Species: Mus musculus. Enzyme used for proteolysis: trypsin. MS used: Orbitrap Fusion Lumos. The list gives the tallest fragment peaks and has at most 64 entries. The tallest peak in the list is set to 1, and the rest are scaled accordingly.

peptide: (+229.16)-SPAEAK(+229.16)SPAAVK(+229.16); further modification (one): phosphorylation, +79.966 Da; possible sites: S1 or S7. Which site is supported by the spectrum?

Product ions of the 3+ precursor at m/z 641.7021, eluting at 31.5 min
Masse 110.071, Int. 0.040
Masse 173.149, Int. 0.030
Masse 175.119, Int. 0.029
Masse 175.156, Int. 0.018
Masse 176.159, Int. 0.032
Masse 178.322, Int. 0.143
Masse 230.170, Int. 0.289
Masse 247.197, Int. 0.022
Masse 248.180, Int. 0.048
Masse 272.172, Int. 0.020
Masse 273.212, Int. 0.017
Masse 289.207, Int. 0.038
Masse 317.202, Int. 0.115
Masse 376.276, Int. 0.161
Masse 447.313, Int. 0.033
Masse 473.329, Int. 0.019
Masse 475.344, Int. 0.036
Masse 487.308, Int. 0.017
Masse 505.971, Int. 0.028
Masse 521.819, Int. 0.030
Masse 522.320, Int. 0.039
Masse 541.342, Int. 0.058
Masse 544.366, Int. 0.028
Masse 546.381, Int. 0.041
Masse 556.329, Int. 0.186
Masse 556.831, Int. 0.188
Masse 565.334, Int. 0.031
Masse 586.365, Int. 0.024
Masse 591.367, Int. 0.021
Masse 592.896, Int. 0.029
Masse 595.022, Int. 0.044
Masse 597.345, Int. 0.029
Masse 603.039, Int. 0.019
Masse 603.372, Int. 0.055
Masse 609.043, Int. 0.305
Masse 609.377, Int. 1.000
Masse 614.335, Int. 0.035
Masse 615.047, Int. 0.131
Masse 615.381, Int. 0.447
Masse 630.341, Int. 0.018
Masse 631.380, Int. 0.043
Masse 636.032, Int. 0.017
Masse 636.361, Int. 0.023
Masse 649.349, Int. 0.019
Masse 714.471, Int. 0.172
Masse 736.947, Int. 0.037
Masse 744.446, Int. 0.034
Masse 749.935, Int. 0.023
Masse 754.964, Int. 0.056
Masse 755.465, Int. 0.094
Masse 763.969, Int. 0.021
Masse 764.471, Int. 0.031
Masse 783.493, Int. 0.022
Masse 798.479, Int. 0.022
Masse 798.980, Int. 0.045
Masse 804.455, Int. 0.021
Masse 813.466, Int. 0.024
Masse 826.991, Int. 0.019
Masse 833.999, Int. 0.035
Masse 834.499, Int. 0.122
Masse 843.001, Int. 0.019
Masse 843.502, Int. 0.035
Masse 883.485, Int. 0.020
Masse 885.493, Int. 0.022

Result: site S7, (+229.16)-SPAEAK(+229.16)S(+79.97)PAAVK(+229.16). Modification at S7 explains b1 at 317.202, b6++ at 521.819 and b4 at 614.335; modification at S1 does not.

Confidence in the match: 0.99
Explained peaks: cleaved tag = 230.170, a1 = 289.207, b1 = 317.202, y1 = 376.276, y2 = 475.344, b6++ = 521.819, b6++ isotope = 522.320, y3 = 546.381, b7-H3PO4++ = 556.329, b7-H3PO4++ isotope = 556.831, parent-H3PO4+++ = 609.043, b4 = 614.335, parent-NH3+++ = 636.032, parent-NH3+++ isotope = 636.361, y5 = 714.471, y11-H3PO4++ = 754.964, y11-H3PO4++ isotope = 755.465, y6-H3PO4 = 783.493